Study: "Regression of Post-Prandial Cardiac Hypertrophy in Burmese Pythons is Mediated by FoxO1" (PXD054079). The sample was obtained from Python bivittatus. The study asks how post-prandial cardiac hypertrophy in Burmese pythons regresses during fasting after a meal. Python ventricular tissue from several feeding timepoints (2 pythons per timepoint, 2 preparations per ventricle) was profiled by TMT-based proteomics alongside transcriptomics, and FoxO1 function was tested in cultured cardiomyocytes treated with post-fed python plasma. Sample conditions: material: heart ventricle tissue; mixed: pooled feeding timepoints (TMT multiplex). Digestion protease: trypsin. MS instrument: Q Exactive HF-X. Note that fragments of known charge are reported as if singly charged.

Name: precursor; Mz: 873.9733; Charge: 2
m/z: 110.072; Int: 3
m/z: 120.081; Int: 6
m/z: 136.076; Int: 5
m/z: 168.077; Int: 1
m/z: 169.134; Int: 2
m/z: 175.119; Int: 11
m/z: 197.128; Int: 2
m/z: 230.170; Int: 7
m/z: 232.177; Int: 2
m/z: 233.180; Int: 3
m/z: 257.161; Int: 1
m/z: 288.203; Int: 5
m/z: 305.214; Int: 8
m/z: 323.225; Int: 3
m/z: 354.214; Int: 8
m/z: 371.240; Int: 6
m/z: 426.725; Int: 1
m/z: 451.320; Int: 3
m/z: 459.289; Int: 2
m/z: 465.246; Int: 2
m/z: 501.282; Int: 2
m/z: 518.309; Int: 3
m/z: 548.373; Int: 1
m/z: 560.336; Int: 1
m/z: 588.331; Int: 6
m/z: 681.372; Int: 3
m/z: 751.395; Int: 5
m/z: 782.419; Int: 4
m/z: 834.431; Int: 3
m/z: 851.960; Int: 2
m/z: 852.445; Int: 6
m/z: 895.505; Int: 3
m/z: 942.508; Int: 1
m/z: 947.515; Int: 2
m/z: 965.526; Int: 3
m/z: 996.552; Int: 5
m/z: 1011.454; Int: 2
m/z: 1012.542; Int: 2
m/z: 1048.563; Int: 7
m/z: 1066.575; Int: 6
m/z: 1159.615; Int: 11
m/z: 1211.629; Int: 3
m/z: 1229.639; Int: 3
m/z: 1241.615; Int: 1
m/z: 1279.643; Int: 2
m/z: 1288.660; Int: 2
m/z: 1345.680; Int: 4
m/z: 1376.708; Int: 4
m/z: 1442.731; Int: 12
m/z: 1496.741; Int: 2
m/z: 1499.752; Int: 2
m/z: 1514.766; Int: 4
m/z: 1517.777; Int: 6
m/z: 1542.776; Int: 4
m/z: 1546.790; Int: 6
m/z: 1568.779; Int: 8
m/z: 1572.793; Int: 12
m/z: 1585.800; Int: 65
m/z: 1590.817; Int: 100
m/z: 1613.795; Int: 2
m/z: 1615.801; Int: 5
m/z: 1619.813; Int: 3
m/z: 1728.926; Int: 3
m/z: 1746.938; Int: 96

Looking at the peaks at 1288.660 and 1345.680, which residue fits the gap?
Observed 57.020, residue mass 57.021, matched to glycine (G).

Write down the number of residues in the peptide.
12 residues.

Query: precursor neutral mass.
1745.932 Da, found by subtracting 1.00728 from the m/z and multiplying the difference by 2.

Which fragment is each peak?
y1 175.119
y3 371.240
y4 518.309
y5 681.372
y6 782.419
y7 895.505
y8 996.552
y9 1159.615
y10 1288.660
y11 1345.680
b2 459.289
b3 588.331
b4 751.395
b5 852.445
b6 965.526
b7 1066.575
b8 1229.639
b9 1376.708
y2-NH3 257.161
y3-NH3 354.214
y4-NH3 501.282
b5-H2O 834.431
b6-H2O 947.515
b7-H2O 1048.563
b8-H2O 1211.629
a3 560.336
precursor 1746.938
Imm-F 120.081
Imm-Y 136.076
intact tag 305.214

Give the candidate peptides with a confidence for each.
(+304.21)-PGEYTLTYFPVR - 99%

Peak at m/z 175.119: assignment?
The signal at m/z 175.119 is annotated y1: the last residue (R), charge 1+.

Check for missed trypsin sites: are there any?
No site was missed.

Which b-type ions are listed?
b2, b3, b4, b5, b6, b7, b8 and b9.